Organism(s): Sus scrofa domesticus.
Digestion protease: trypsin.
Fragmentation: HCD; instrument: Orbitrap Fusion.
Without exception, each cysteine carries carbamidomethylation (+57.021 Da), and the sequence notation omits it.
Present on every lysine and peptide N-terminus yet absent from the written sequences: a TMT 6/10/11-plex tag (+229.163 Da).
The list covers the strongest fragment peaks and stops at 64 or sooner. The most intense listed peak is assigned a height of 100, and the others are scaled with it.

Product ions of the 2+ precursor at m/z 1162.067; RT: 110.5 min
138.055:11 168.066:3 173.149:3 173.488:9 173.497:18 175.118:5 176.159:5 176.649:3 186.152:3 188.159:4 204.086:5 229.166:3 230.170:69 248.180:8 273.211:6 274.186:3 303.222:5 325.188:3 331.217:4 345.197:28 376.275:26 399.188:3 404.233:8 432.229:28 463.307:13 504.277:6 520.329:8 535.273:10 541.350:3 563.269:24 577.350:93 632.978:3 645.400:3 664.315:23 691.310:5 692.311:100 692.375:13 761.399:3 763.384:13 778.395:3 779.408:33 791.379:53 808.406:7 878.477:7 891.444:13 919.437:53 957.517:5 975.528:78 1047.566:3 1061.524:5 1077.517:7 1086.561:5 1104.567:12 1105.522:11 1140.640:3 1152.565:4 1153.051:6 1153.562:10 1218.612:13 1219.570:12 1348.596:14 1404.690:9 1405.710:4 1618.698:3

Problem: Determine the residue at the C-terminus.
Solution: K = lysine.

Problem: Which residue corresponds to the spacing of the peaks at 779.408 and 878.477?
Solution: Measured gap 99.069 versus residue mass 99.068: a match to valine (V).

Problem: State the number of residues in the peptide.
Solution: The peptide has 17 residues.

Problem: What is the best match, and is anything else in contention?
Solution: DSMEVQWNEPVSDGGSK
Estimated confidence: 0.99

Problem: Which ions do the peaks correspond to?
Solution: y1 = 376.275, y2 = 463.307, y3 = 520.329, y4 = 577.350, y5 = 692.375, y6 = 779.408, y7 = 878.477, y8 = 975.528, y9 = 1104.567, y10 = 1218.612, y11 = 1404.690, b1 = 345.197, b2 = 432.229, b3 = 563.269, b4 = 692.311, b5 = 791.379, b6 = 919.437, b7 = 1105.522, b8 = 1219.570, b9 = 1348.596, y6-H2O = 761.399, y8-H2O = 957.517, y9-H2O = 1086.561, a2 = 404.233, a3 = 535.273, a4 = 664.315, a5 = 763.384, a6 = 891.444, a7 = 1077.517, prec-H2O 2+ = 1153.051, prec-NH3 2+ = 1153.562, internal PVSD = 399.188, tag ion = 230.170